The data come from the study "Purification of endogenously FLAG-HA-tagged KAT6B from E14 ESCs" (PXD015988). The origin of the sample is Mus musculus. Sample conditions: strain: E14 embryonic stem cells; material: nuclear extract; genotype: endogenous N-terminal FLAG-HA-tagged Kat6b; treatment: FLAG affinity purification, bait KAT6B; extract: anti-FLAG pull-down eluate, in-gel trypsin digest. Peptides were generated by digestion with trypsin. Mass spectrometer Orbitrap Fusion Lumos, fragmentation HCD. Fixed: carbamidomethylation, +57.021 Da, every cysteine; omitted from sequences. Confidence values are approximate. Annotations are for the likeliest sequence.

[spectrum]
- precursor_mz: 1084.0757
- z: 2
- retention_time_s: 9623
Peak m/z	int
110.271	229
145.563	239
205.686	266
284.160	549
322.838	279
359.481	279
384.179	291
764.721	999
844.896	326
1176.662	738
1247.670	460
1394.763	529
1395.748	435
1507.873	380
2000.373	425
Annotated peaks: 1176.662 = y11, 1394.763 = y13, 1507.873 = y14
Proposed sequence: MTENALLFAFVEGTLAQAIK
Assignment confidence: about even